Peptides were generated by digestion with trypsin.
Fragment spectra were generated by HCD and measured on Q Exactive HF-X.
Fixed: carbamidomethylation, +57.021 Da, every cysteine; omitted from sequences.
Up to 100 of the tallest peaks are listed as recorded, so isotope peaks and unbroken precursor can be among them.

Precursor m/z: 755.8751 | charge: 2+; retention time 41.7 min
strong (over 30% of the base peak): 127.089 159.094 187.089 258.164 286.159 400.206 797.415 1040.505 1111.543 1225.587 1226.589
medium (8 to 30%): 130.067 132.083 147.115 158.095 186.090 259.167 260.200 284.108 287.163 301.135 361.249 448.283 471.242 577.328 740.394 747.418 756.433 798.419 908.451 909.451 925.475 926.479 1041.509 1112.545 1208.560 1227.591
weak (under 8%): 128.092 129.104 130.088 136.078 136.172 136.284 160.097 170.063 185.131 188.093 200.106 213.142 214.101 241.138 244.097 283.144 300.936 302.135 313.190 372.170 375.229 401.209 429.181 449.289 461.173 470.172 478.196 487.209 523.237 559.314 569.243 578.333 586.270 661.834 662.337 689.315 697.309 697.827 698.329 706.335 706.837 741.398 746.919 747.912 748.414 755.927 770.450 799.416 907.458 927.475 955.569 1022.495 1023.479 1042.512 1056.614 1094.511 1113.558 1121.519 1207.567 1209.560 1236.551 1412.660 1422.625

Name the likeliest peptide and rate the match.
VWNADQGYESTLK (0.99)

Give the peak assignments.
y1 +K at 147.115; y2 +L at 260.200; y3 +T at 361.249; y4 +S at 448.283; y5 +E at 577.328; y6 +Y at 740.394; y7 +G at 797.415; y8 +Q at 925.475; y9 +D at 1040.505; y10 +A at 1111.543; y11 +N at 1225.587; y12^2+ +W at 706.335; b2 +VW at 286.159; b3 +N at 400.206; b4 +A at 471.242; b5 +D at 586.270; y1-H2O at 129.104; y1-NH3 at 130.088; y5-H2O at 559.314; y8-H2O at 907.458; y8-NH3 at 908.451; y9-H2O at 1022.495; y9-NH3 at 1023.479; y10-NH3 at 1094.511; y11-H2O at 1207.567; y11-NH3 at 1208.560; y12-NH3^2+ at 697.827; b5-NH3 at 569.243; b6-NH3 at 697.309; a2 at 258.164; internal-NA-CO at 158.095; internal-NA at 186.090; internal-DQ at 244.097; internal-WN at 301.135; internal-WNA at 372.170; internal-NADQ at 429.181; immonium Y at 136.078; immonium W at 159.094; immonium W M+1 at 160.097; a2 M+1 at 259.167; b2 M+1 at 287.163; b3 M+1 at 401.209; y4 M+1 at 449.289; y5 M+1 at 578.333; y12-NH3^2+ M+1 at 698.329; y12^2+ M+1 at 706.837; y6 M+1 at 741.398; y7 M+1 at 798.419; y7 M+2 at 799.416; y8-NH3 M+1 at 909.451; y8 M+1 at 926.479; y8 M+2 at 927.475; y9 M+1 at 1041.509; y9 M+2 at 1042.512; y10 M+1 at 1112.545; y10 M+2 at 1113.558; y11-NH3 M+1 at 1209.560; y11 M+1 at 1226.589; y11 M+2 at 1227.591

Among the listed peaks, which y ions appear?
y1, y2, y3, y4, y5, y6, y7, y8, y9, y10, y11 and y12.

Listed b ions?
b2, b3, b4 and b5.